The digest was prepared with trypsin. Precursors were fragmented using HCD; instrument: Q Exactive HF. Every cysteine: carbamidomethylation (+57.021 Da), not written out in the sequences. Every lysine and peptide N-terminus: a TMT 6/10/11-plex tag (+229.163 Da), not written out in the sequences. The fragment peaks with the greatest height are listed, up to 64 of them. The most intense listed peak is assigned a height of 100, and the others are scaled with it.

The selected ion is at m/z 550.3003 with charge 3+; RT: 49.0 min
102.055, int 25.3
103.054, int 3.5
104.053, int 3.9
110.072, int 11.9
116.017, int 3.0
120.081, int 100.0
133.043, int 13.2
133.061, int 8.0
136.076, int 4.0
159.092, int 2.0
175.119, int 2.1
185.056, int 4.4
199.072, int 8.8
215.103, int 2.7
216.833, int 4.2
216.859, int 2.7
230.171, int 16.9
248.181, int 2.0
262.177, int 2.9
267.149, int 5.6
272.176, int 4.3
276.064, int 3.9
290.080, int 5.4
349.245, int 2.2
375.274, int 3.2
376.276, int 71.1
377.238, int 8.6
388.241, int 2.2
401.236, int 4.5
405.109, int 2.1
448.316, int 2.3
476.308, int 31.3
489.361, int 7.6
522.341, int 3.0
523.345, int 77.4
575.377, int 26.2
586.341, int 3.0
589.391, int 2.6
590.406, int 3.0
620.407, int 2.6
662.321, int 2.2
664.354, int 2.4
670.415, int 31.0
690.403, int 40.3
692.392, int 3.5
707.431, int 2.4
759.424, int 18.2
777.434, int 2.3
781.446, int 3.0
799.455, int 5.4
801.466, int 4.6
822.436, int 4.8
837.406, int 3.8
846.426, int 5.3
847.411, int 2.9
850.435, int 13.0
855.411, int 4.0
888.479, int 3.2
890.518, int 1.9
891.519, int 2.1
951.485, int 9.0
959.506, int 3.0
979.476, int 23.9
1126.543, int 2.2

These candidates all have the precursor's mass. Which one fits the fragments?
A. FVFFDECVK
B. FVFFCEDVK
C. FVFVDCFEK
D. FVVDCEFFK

Answer D: FVVDCEFFK.

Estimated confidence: 0.99
What each peak is:
102.055: immonium E
120.081: immonium F
133.043: immonium C(cam)
215.103: internal VD
230.171: intact tag
262.177: y2 2+
276.064: internal DC
290.080: internal CE
349.245: a1
376.276: y1
377.238: b1
405.109: internal DCE
448.316: a2
476.308: b2
523.345: y2
575.377: b3
670.415: y3
690.403: b4
781.446: y4-H2O
799.455: y4
822.436: a5
850.435: b5
951.485: a6
979.476: b6
1126.543: b7